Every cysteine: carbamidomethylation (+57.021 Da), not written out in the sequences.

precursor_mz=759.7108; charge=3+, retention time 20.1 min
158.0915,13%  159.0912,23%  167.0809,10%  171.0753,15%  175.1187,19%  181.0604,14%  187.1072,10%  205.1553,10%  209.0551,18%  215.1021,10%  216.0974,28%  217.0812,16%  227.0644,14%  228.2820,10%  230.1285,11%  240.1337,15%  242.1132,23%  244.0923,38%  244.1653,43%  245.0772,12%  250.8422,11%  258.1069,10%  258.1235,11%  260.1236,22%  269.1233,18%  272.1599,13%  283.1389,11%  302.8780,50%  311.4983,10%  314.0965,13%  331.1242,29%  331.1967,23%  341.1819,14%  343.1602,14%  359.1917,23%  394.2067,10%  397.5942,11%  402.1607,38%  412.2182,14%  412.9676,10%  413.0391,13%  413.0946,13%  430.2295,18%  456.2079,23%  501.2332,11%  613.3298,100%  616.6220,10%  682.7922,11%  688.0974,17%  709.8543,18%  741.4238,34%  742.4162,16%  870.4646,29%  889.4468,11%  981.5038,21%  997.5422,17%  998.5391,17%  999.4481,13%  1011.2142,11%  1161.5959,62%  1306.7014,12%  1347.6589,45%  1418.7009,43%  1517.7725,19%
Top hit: ASQDVSTAVAWYQQ[+0.9840]KPGQSPK
P(correct): 0.98
Modifications: deamidation on Q14 | Formula: C100H153N27O34 | Species: Mus musculus | Observed mass: 2276.111 Da | Stretches of unproven order: A1-D4, S6-A8, Y12-Q13, P16-G17, P20-K21
Fragment matches: 159.0912 (W immonium), 187.1072 (VS internal), 215.1021 (DV internal), 216.0974 (SQ internal), 230.1285 (y4++), 242.1132 (STA-H2O internal), 244.0923 (QD internal), 244.1653 (y2+), 258.1069 (QQ[+0.9840] internal), 258.1235 (AW internal), 260.1236 (STA internal), 269.1233 (b3-H2O+), 272.1599 (TAV internal), 283.1389 (PGQ internal), 331.1242 (SQD internal), 331.1967 (y3+), 343.1602 (QDV internal), 359.1917 (VSTA internal), 402.1607 (b4+), 412.2182 (Q[+0.9840]KPG internal), 501.2332 (b5+), 613.3298 (y6+), 709.8543 (y12++), 741.4238 (y7+), 870.4646 (y8+), 981.5038 (y9-NH3+), 1161.5959 (y10+), 1347.6589 (y11+), 1418.7009 (y12+), 1517.7725 (y13+)

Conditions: The sample was prepared from Mus musculus. Recorded for this sample: genotype: wild type; treatment: IgG control pull-down. Digestion: trypsin. MS2 spectra: HCD, acquired on Q Exactive.